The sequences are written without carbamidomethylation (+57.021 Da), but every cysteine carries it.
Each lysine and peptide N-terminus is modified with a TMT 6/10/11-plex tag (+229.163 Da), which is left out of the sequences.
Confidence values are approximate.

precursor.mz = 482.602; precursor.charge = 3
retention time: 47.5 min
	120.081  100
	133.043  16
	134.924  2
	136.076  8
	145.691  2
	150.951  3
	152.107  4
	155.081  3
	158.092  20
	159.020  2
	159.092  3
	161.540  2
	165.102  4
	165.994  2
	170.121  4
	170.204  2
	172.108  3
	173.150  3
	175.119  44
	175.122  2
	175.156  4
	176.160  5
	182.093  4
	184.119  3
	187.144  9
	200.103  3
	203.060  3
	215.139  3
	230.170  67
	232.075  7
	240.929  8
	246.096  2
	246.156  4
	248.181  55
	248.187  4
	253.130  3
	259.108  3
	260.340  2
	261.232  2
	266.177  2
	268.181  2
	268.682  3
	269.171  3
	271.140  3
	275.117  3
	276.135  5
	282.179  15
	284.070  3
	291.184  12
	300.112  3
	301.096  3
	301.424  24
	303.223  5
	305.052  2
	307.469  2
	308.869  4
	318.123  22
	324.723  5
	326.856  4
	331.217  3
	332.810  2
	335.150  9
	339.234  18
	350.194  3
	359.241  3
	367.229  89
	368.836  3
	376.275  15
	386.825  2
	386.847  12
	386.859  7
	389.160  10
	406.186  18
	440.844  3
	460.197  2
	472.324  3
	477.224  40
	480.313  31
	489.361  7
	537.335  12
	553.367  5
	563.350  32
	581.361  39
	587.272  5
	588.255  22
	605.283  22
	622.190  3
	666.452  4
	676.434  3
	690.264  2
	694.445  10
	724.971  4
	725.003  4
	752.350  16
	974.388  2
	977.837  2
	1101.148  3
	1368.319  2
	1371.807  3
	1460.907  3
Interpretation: HLTLFQAACR
Confidence: almost certain
Formula: C61[13C]4H105N18[15N]O16S; Monoisotopic mass: 1444.7812 Da; Share of listed intensity explained: 68%; Bond coverage: 9 of 9; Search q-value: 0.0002; From protein: Unconventional myosin-XVIIIa (Myo18a, Q9JMH9); Organism: Mus musculus; Order not shown by the fragments: none
Peak assignments: immonium F (120.08); immonium C(cam) (133.04); y1-NH3 (158.09); internal QA-CO (172.11); y1 (175.12); b1^2 (184.12); internal LT-CO (187.14); internal QA (200.10); internal LT (215.14); whole tag (230.17); internal AC (232.08); internal QAA (271.14); internal FQ (276.14); b3-H2O^2 (282.18); b3^2 (291.18); y2-NH3 (318.12); y2 (335.15); a1 (339.23); b1 (367.23); y3-NH3 (389.16); y3 (406.19); y4-NH3 (460.20); y4 (477.22); b2 (480.31); a3 (553.37); b3-H2O (563.35); b3 (581.36); y5-NH3 (588.26); y5 (605.28); a4 (666.45); b4-H2O (676.43); b4 (694.45); y6 (752.35)

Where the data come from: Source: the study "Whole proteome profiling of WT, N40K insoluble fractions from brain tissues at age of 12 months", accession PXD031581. Sampled organism(s): Mus musculus. The sample: run type: fraction series; material: hippocampus; time: 12 months of age; extract: RIPA-insoluble fraction (8 M urea, 2% SDS); tmt mix: wild type and N40K transgenic; fraction: 28. Proteins were cut into peptides with trypsin. Instrument and fragmentation method: Q Exactive HF, HCD.